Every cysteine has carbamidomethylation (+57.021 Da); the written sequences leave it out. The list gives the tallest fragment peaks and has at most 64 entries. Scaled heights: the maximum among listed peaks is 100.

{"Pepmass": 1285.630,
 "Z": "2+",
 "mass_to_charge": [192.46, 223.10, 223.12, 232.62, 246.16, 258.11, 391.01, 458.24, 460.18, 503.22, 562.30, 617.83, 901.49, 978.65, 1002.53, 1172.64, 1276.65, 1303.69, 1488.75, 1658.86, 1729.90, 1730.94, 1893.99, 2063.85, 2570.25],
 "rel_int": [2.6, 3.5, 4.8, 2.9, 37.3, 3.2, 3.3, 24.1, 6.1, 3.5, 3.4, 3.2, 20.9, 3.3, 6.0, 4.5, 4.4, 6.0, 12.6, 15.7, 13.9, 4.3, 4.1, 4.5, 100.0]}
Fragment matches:
y2 +AR 246.16
y4 +PD 458.24
y8 901.49
y9 +T 1002.53
y11 +GL 1172.64
y12 +M 1303.69
y14 +NA 1488.75
y16 +GL 1658.86
y17 +A 1729.90
b4 460.18
precursor 2570.25
int. ADA 258.11
Peptide: ICADAFYAGLNAMGLTPFAKPDAR
Certainty: probable
PTMs: only the fixed ones
Formula: C115H176N30O33S2
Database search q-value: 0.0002
Observed mass: 2569.245 Da

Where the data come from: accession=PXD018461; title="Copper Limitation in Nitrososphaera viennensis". Species of origin: Nitrososphaera viennensis EN76. Experimental condition: strain: EN76; material: cells; treatment: copper limitation (TETA chelator); time: 13 days; extract: TRIzol protein extract. The protease here was trypsin. Acquired on Q Exactive Plus. Processing: isotope clusters collapsed and converted to charge 1; other peaks left as measured.